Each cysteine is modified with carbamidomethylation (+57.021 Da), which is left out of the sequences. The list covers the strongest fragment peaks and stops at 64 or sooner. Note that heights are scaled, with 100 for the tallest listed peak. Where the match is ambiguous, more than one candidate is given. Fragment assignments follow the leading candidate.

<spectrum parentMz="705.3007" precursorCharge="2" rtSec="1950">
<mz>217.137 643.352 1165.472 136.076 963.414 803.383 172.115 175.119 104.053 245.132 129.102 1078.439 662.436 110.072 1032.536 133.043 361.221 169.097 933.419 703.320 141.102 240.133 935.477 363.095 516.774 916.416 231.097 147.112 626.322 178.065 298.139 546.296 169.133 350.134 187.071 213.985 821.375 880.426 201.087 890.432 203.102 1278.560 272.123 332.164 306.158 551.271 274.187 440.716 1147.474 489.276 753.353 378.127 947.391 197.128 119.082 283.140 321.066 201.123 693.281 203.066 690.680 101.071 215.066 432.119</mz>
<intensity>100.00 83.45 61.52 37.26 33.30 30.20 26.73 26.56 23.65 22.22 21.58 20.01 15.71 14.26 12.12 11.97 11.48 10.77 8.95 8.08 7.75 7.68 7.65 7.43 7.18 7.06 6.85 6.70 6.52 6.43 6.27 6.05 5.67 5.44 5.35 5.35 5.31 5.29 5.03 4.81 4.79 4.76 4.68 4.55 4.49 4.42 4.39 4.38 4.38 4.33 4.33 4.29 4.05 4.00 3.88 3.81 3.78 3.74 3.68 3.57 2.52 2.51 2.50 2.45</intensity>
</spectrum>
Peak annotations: 175.12 (y1); 274.19 (y2); 361.22 (y3); 489.28 (y4); 546.30 (y5); 643.35 (y6); 803.38 (y7); 963.41 (y8); 1078.44 (y9); 1165.47 (y10); 1278.56 (y11); 245.13 (b2); 332.16 (b3); 626.32 (y6-NH3); 217.14 (a2); 201.12 (int. LS); 203.07 (int. SD); 283.14 (int. PGQ); 321.07 (int. CC); 363.10 (int. SDC); 101.07 (imm(Q)); 104.05 (imm(M)); 133.04 (imm(C(cam)))
Candidate sequences:
- MLSDCCPGQSVR | 0.99
Modified residues: only the fixed ones | Chemical formula: C54H92N18O20S3 | Mass error: -2.1 ppm | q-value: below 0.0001 | Stretches of unproven order: none

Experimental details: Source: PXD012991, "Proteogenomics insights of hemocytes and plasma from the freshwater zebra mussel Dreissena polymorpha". Sampled organism(s): Dreissena polymorpha. The proteins had been digested by trypsin. Measured on Q Exactive.